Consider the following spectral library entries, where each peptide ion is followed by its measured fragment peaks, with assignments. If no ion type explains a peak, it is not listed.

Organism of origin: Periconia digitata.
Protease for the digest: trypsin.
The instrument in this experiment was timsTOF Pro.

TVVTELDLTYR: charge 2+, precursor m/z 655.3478
201.118 3 b2
300.187 5 b3
338.180 2 y2
383.219 2 b4-H2O
401.240 4 b4
439.223 9 y3
443.248 2 VTEL internal
459.202 2 TELD internal
502.283 1 a5
512.266 5 b5-H2O
530.275 5 b5
546.788 2 y9-NH3++
552.308 14 y4
555.288 7 y9++
625.354 2 b6-H2O
643.358 4 b6
646.829 1 precursor-NH3++
667.335 36 y5
758.389 2 b7
780.420 56 y6
853.465 1 b8-H2O
891.451 4 y7-H2O
909.463 63 y7
992.493 4 y8-H2O
1010.509 100 y8
1091.568 11 y9-H2O
1109.577 89 y9
1190.631 2 y10-H2O
1208.657 4 y10
ID confidence: secure

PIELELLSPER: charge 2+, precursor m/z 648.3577
340.185 2 b3
384.181 1 y3-NH3
401.208 3 y3
453.266 3 b4
488.242 11 y4
582.305 4 b5
601.321 4 y5
696.397 3 y6-H2O
714.410 10 y6
808.477 5 b7
843.455 13 y7
956.535 13 y8
1067.557 1 y9-H2O
1085.576 27 y9
1198.667 2 y10
1295.710 100 precursor
ID confidence: secure

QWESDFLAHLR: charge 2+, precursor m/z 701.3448
287.149 5 a2
298.112 5 b2-NH3
425.261 5 y3
427.159 10 b3-NH3
479.271 5 y4-NH3
496.298 18 y4
514.199 6 b4-NH3
544.281 3 y9++
609.373 14 y5
628.234 11 b5-H2O
692.339 63 precursor-H2O++
739.432 3 y6-NH3
756.445 21 y6
776.289 7 b6-NH3
871.471 26 y7
958.508 51 y8
1069.529 7 y9-H2O
1070.529 9 y9-NH3
1087.547 58 y9
1273.607 5 y10
1401.677 100 precursor
ID confidence: secure